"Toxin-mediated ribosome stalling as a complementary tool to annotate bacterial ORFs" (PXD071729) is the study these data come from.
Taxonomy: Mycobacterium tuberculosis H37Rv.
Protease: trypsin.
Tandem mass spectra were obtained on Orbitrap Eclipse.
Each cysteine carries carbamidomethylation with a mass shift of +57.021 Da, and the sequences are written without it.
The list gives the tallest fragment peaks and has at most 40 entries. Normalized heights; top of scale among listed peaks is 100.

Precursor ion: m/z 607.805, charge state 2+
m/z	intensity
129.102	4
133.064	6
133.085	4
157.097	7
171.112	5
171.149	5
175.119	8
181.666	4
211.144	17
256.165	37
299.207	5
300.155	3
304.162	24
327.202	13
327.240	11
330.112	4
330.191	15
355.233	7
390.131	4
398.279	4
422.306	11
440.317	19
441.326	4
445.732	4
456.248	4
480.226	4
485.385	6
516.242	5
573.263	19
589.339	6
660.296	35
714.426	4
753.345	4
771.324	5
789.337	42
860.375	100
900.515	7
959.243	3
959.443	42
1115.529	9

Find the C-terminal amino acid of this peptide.
Arginine [R].

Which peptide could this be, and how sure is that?
VGVVAESGPDER
Chance of being right: 99%
Runners-up: none found

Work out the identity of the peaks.
175.119 y1 +R; 304.162 y2 +E; 516.242 y4 +PD; 573.263 y5 +G; 660.296 y6 +S; 789.337 y7 +E; 860.375 y8 +A; 959.443 y9 +V; 480.226 y9++; 1115.529 y11 +GV; 157.097 b2 +VG; 256.165 b3 +V; 355.233 b4 +V; 771.324 y7-H2O; 129.102 a2; 327.240 a4; 171.112 VA internal; 300.155 VAE internal; 327.202 GVVA internal

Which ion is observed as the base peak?
m/z 860.375: y8, the last 8 residues (AESGPDER), charge 1+.